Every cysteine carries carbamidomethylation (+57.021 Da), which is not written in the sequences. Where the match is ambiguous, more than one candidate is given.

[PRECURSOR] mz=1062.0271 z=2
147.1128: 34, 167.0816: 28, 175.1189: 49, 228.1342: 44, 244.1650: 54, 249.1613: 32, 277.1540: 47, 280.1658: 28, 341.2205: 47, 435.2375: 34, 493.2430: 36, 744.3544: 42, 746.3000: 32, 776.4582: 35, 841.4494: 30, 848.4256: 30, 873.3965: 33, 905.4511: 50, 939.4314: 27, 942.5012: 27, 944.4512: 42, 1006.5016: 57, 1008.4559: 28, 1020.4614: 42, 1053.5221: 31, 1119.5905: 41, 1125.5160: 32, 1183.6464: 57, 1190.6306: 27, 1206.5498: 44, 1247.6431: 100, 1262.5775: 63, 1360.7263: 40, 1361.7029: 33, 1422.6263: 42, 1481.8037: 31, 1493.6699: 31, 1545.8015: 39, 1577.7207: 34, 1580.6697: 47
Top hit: GGNSYVNALGALTGGQAVQM[Oxidation]AK
Certainty: 90%
Modified residues: oxidation on M20; Chemical formula: C89H147N27O31S; Intensity explained: 41%; Bond coverage: 10 of 21; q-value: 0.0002; Measured neutral mass: 2122.040 Da
Fragment matches:
147.1128: 34 "y1", 167.0816: 28 "n/a", 175.1189: 49 "n/a", 228.1342: 44 "n/a", 244.1650: 54 "n/a", 249.1613: 32 "n/a", 277.1540: 47 "n/a", 280.1658: 28 "n/a", 341.2205: 47 "n/a", 435.2375: 34 "n/a", 493.2430: 36 "y4", 744.3544: 42 "n/a", 746.3000: 32 "b8-17", 776.4582: 35 "n/a", 841.4494: 30 "y9-64", 848.4256: 30 "y8", 873.3965: 33 "n/a", 905.4511: 50 "y9", 939.4314: 27 "n/a", 942.5012: 27 "y10-64", 944.4512: 42 "n/a", 1006.5016: 57 "y10", 1008.4559: 28 "n/a", 1020.4614: 42 "n/a", 1053.5221: 31 "precursor-17^2+", 1119.5905: 41 "y11", 1125.5160: 32 "n/a", 1183.6464: 57 "y13-64", 1190.6306: 27 "y12", 1206.5498: 44 "n/a", 1247.6431: 100 "y13", 1262.5775: 63 "n/a", 1360.7263: 40 "y14", 1361.7029: 33 "n/a", 1422.6263: 42 "n/a", 1481.8037: 31 "y16-64", 1493.6699: 31 "n/a", 1545.8015: 39 "y16", 1577.7207: 34 "n/a", 1580.6697: 47 "n/a"

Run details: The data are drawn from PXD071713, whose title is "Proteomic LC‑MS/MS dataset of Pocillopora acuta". The analysed material came from Pocillopora acuta. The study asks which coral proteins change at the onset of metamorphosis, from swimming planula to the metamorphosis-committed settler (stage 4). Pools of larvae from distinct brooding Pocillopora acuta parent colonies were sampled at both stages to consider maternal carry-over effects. Pools of 10 larvae extracted with TFA and neutralised with Tris, reduced (TCEP), alkylated (chloroacetamide), trypsin-digested and C18-desalted. NanoLC on CSH C18 with a 45 min gradient, Q Exactive HF, positive ESI, Top20 DDA. Experimental condition: material: whole larvae (pool of 10); time: stage 4 settler. Digested with trypsin. Peptides were fragmented with HCD and the spectra were recorded on Q Exactive HF.